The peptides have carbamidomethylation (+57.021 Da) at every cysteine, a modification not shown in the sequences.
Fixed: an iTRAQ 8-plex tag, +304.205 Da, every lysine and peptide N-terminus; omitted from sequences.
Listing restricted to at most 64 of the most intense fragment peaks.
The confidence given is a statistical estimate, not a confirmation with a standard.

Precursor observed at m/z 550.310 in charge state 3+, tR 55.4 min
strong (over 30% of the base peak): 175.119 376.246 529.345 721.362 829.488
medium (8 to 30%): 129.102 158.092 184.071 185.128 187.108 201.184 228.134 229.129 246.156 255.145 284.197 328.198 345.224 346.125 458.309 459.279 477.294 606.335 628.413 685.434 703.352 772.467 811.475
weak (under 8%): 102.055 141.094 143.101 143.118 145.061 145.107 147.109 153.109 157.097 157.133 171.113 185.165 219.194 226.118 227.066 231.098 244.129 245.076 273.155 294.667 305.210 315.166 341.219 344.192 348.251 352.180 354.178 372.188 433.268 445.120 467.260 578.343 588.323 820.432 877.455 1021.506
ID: ATEDVGSGVALVAR (secure)
Formula: C63[13C]7H121N20[15N]O24
Theoretical neutral mass: 1647.9099 Da
Explained intensity: 83%
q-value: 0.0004
Stretches of unproven order: none
Labelled peaks: 102.055 (immonium E); 129.102 (internal-VG-CO); 143.118 (internal-VA-CO); 145.061 (internal-GS); 157.097 (internal-VG); 157.133 (internal-AL-CO); 158.092 (y1-NH3); 171.113 (internal-VA); 175.119 (y1); 185.128 (internal-AL); 226.118 (internal-VGS-H2O); 227.066 (internal-ED-H2O); 228.134 (internal-GVA); 229.129 (y2-NH3); 231.098 (internal-TE); 244.129 (internal-VGS); 245.076 (internal-ED); 246.156 (y2); 284.197 (internal-VAL); 305.210 (whole tag); 315.166 (internal-SGVA); 328.198 (y3-NH3); 341.219 (internal-GVAL); 345.224 (y3); 346.125 (internal-TED); 348.251 (a1); 376.246 (b1); 458.309 (y4); 477.294 (b2); 529.345 (y5); 578.343 (a3); 588.323 (b3-H2O); 606.335 (b3); 628.413 (y6); 685.434 (y7); 703.352 (b4-H2O); 721.362 (b4); 772.467 (y8); 811.475 (y9-H2O); 820.432 (b5); 829.488 (y9); 877.455 (b6); 1021.506 (b8)

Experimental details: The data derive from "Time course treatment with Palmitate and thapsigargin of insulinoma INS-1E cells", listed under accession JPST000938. organism=Rattus rattus. The sample: material: INS-1E insulinoma cells; strain: INS-1E. Enzyme used for proteolysis: trypsin. Spectra were acquired by HCD fragmentation; the instrument was LTQ Orbitrap Velos.